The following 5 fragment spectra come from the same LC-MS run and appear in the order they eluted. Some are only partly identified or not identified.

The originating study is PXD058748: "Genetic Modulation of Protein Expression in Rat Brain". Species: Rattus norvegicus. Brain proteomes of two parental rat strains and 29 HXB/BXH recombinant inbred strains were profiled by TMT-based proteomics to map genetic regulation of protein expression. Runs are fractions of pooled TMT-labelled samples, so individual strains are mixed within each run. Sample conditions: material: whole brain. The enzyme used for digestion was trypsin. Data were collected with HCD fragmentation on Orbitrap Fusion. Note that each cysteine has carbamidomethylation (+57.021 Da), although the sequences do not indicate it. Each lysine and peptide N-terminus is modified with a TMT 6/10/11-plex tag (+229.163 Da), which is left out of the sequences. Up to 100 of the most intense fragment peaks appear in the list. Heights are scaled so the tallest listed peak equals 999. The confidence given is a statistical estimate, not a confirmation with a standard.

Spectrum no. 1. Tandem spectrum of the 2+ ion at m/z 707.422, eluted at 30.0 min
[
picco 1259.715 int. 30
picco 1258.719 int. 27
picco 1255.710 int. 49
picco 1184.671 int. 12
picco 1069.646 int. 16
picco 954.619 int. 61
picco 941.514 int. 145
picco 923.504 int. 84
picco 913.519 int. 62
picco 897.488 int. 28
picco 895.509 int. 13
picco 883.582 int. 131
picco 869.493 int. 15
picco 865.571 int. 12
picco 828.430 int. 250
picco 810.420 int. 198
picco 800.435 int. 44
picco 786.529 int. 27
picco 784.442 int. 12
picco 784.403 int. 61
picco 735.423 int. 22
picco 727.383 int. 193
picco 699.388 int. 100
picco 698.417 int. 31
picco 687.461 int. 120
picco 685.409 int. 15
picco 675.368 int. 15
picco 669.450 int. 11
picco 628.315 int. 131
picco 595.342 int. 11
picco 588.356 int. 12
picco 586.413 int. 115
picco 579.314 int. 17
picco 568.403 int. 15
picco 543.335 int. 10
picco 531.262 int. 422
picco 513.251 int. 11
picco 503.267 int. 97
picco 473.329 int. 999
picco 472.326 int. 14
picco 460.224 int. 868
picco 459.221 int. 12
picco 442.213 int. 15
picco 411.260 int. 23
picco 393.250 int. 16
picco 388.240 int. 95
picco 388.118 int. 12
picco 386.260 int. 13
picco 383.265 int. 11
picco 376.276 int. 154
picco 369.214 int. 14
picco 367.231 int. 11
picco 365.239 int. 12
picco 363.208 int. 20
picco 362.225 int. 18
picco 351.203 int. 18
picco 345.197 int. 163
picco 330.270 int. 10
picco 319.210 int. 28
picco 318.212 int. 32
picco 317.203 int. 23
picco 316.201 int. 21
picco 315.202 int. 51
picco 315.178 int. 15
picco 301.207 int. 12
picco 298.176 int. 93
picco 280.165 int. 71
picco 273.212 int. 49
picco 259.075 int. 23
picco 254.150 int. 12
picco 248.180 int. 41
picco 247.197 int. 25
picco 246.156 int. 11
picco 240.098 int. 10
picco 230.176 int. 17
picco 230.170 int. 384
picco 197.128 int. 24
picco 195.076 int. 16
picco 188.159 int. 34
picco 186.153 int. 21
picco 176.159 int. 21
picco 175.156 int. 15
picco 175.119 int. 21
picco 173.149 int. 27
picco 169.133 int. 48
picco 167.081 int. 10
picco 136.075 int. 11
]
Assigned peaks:
* 169.133 = int(PV-CO)
* 197.128 = int(PV)
* 230.170 = tag ion
* 280.165 = int(PVT-H2O)
* 298.176 = int(PVT)
* 317.203 = a1+
* 345.197 = b1+
* 369.214 = int(APVT)
* 376.276 = y1+
* 411.260 = int(PVTL)
* 442.213 = b2-H2O+
* 460.224 = b2+
* 473.329 = y2+
* 503.267 = a3+
* 513.251 = b3-H2O+
* 531.262 = b3+
* 568.403 = y3-H2O+
* 586.413 = y3+
* 628.315 = b4+
* 669.450 = y4-H2O+
* 687.461 = y4+
* 698.417 = p-H2O++
* 699.388 = a5+
* 727.383 = b5+
* 786.529 = y5+
* 800.435 = a6+
* 810.420 = b6-H2O+
* 828.430 = b6+
* 865.571 = y6-H2O+
* 883.582 = y6+
* 913.519 = a7+
* 923.504 = b7-H2O+
* 941.514 = b7+
* 954.619 = y7+
* 1069.646 = y8+
Call: DDAPVTLPK, 99%
Share of listed intensity explained: 82%
Backbone bonds with an ion: 8 of 8
From protein: Amyloid beta precursor like protein 1 (Aplp1, A6J9X4)
Location: 521-529
Residues whose order the peaks leave open: none

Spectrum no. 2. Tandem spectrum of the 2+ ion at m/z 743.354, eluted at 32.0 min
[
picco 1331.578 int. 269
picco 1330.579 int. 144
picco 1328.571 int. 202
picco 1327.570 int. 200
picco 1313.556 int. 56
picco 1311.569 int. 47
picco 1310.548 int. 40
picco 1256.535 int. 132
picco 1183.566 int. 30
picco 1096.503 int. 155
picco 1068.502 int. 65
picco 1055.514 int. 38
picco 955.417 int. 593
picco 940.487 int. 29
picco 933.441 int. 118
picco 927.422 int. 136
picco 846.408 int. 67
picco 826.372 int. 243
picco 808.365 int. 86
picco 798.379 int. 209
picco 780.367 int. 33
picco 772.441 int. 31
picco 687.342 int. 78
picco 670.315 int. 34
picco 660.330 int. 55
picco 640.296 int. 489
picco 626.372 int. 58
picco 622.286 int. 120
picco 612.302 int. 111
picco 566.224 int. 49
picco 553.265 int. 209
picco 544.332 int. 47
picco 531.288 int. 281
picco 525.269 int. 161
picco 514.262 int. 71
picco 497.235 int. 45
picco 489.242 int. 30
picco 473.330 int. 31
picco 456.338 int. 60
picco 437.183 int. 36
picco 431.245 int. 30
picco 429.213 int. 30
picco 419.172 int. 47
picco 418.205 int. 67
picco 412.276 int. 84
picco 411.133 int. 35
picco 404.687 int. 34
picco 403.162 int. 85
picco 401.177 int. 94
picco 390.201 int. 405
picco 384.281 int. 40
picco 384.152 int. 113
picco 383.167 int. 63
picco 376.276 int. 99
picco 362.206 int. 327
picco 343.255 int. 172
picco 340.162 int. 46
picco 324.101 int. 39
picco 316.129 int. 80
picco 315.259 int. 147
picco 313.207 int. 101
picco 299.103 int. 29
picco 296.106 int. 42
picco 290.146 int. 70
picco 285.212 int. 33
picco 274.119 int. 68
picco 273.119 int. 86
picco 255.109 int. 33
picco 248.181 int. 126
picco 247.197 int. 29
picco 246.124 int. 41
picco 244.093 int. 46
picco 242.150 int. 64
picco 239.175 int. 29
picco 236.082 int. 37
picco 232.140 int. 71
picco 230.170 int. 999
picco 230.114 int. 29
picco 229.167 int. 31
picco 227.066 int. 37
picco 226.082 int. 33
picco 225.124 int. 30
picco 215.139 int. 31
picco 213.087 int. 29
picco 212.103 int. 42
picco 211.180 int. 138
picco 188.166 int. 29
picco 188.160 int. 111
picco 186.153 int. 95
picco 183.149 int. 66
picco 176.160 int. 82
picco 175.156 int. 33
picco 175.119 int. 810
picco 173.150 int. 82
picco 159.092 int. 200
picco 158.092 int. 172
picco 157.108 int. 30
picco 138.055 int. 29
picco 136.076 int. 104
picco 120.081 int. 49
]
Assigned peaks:
* 136.076 = imm(Y)
* 157.108 = y1-H2O+
* 158.092 = y1-NH3+
* 159.092 = imm(W)
* 175.119 = y1+
* 230.170 = tag ion
* 242.150 = int(LQ)
* 244.093 = int(QD)
* 246.124 = int(SW-CO)
* 273.119 = y2-NH3+
* 274.119 = int(SW)
* 290.146 = y2+
* 316.129 = int(WE)
* 362.206 = a1+
* 390.201 = b1+
* 401.177 = y3-NH3+
* 403.162 = int(SWE)
* 418.205 = y3+
* 419.172 = int(YSW-H2O)
* 429.213 = int(WEL)
* 437.183 = int(YSW)
* 514.262 = y4-NH3+
* 525.269 = a2+
* 531.288 = y4+
* 553.265 = b2+
* 566.224 = int(YSWE)
* 612.302 = a3+
* 622.286 = b3-H2O+
* 640.296 = b3+
* 660.330 = y5+
* 798.379 = a4+
* 808.365 = b4-H2O+
* 826.372 = b4+
* 846.408 = y6+
* 927.422 = a5+
* 933.441 = y7+
* 955.417 = b5+
* 1068.502 = b6+
* 1096.503 = y8+
Call: CYSWELQDR, 99%
Share of listed intensity explained: 64%
Backbone bonds with an ion: 8 of 8
From protein: Islet cell autoantigen 1 (Ica1, Q63054)
Location: 6-14
Residues whose order the peaks leave open: none

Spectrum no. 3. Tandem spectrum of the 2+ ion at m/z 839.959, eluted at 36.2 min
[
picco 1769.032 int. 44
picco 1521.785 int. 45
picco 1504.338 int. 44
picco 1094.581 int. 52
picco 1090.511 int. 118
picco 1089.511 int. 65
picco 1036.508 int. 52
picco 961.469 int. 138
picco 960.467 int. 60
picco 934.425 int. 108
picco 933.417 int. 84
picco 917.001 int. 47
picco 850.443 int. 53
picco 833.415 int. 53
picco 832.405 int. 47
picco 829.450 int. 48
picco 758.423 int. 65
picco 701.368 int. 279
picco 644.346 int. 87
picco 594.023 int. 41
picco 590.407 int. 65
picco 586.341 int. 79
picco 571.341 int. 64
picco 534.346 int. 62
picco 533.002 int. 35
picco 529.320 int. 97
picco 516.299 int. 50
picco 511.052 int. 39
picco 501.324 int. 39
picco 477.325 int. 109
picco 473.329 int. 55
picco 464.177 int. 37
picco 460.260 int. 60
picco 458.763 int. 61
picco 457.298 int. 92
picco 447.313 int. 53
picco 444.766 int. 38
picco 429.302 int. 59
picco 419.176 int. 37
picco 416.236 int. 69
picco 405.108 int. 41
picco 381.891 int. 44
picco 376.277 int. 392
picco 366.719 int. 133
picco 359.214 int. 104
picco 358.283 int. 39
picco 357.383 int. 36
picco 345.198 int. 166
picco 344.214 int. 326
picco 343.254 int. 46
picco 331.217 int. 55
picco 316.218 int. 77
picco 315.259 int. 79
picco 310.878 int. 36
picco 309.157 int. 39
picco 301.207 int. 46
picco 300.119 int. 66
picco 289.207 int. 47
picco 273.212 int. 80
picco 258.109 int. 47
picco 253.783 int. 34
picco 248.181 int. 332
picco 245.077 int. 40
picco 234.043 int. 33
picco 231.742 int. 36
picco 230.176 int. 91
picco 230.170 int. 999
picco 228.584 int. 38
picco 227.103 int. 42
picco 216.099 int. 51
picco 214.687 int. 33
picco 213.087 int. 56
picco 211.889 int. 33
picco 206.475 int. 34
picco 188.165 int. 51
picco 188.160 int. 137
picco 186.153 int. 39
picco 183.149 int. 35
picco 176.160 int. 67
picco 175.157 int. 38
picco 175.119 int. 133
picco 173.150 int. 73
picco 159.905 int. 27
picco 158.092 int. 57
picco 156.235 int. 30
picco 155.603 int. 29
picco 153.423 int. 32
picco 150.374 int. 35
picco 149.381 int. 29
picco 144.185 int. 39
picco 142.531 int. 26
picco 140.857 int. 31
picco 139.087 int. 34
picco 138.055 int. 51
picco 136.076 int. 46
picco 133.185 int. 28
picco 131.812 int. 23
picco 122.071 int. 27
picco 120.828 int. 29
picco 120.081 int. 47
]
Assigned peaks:
* 230.170 = tag ion
* 345.198 = b1+
* 376.277 = y1+
* 416.236 = b2+
* 429.302 = y2-H2O+
* 447.313 = y2+
* 501.324 = a3+
* 529.320 = b3+
* 534.346 = y3+
* 644.346 = b4+
* 933.417 = b6+
Call: DALDCEIVSAK, 90%
Share of listed intensity explained: 27%
Backbone bonds with an ion: 8 of 10
From protein: Adenylyl cyclase-associated protein 2 (Cap2, P52481)
Location: 426-436
Residues whose order the peaks leave open: C5-E6, I7-V8

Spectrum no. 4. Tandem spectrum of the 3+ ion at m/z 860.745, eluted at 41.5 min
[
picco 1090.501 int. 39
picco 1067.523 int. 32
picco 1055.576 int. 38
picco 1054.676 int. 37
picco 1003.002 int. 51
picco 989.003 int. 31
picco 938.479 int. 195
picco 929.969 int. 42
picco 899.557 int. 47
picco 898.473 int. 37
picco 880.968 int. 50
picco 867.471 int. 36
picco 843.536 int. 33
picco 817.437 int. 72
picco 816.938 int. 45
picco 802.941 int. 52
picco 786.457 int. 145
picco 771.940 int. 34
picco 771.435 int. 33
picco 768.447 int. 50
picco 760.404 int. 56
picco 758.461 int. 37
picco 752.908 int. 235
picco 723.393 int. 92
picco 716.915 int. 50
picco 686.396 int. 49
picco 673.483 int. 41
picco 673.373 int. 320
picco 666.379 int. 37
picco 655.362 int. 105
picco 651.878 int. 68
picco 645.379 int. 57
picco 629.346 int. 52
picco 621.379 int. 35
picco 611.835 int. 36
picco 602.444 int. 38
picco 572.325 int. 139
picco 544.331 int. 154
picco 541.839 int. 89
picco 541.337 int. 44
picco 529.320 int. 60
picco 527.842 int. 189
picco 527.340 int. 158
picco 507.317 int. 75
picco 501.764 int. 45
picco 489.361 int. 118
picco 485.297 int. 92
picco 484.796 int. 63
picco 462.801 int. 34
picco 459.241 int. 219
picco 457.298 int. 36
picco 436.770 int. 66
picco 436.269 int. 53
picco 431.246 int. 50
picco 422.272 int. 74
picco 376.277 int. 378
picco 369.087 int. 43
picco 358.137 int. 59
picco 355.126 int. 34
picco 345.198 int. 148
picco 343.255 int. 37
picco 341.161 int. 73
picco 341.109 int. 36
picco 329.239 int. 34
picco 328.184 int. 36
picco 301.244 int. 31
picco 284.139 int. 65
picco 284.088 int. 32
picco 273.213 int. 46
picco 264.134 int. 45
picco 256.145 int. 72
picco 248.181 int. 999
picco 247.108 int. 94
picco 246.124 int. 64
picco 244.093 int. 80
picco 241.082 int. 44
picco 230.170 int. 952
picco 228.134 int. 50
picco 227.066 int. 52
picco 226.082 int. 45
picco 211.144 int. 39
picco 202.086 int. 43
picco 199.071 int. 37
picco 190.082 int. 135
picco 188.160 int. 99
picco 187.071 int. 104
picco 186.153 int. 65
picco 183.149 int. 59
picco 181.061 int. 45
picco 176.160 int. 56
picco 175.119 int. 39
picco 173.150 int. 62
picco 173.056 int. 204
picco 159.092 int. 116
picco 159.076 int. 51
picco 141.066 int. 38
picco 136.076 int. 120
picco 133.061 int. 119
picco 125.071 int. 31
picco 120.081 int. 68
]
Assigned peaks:
* 120.081 = imm(F)
* 230.170 = tag ion
* 301.244 = a1+
* 329.239 = b1+
* 376.277 = y1+
* 457.298 = b2+
* 507.317 = y2+
* 544.331 = b3+
* 645.379 = a4+
* 655.362 = b4-H2O+
* 673.373 = b4+
* 723.393 = y4+
* 760.404 = b5+
Call: VQSESSSQDSLDAFM[+15.9949]SEMK, 90%
Share of listed intensity explained: 26%
Backbone bonds with an ion: 8 of 18
From protein: Solute carrier family 4 member 1 adaptor protein (Slc4a1ap, A0A8I6A1K0)
Location: 472-490
Residues whose order the peaks leave open: S6-M15, S16-E17

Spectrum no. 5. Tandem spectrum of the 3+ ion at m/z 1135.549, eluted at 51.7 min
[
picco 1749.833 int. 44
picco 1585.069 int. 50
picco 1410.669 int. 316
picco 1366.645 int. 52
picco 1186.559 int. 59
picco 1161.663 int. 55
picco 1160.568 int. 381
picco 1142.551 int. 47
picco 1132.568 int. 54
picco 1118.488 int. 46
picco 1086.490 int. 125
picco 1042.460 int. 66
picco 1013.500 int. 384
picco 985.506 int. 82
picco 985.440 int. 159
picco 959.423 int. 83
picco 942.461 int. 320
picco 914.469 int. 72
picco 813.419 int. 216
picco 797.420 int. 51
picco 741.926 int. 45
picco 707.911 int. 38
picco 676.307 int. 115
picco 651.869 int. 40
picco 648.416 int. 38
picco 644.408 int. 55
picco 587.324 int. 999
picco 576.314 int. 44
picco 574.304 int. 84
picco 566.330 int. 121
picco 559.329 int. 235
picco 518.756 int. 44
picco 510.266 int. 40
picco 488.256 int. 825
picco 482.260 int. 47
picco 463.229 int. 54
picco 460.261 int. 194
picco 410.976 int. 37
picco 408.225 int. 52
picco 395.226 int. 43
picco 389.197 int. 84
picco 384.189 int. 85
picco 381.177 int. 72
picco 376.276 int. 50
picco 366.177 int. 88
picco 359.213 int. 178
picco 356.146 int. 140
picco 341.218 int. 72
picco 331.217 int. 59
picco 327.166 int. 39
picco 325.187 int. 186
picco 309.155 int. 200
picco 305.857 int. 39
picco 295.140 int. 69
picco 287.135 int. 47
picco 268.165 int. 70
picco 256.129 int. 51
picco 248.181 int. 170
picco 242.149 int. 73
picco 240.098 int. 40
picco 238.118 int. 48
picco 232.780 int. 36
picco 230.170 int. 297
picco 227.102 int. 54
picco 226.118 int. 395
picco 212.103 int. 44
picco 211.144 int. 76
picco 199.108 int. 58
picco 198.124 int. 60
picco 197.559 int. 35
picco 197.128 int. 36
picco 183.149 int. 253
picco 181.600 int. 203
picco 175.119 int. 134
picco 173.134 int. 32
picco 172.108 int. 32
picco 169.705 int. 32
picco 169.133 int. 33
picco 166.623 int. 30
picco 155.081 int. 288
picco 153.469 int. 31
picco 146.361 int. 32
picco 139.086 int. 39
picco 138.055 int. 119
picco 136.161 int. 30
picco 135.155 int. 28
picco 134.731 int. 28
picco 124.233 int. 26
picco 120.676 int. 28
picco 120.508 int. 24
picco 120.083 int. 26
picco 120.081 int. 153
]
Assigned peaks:
* 120.081 = imm(F)
* 155.081 = int(PG)
* 169.133 = int(VP-CO)
* 175.119 = y1+
* 183.149 = int(PL-CO)
* 197.128 = int(VP)
* 198.124 = int(PQ-CO)
* 199.108 = int(TP)
* 211.144 = int(PL)
* 226.118 = int(PQ)
* 227.102 = y3++
* 230.170 = tag ion
* 238.118 = int(TGP-H2O)
* 256.129 = int(TGP)
* 268.165 = int(GPL)
* 287.135 = int(GATG)
* 325.187 = int(PQV)
* 327.166 = int(PGAT)
* 331.217 = a1+
* 356.146 = int(PEE)
* 359.213 = b1+
* 384.189 = int(PGATG)
* 389.197 = y3-CH4SO+
* 460.261 = a2+
* 488.256 = b2+
* 559.329 = a3+
* 587.324 = b3+
* 676.307 = y6-CH4SO+
* 813.419 = b5+
* 914.469 = a6+
* 942.461 = b6+
* 985.506 = a7+
* 1013.500 = b7+
* 1132.568 = a8+
* 1142.551 = b8-H2O+
* 1160.568 = b8+
Call: EEVPEEAFPGATGPLLPQVTPM[+15.9949]EASEM[+15.9949]MR, 45%; else EEVPEEAFPGATGPLLPQVTPM[+15.9949]EASEMM[+15.9949]R, 35%; else EEVPEEAFPGATGPLLPQVTPMEASEM[+15.9949]M[+15.9949]R, 10%
The doubt is over which residue is modified.
From protein: Bcl2-like 13 (Bcl2l13, A0A8I6ABQ2)
Location: 313-341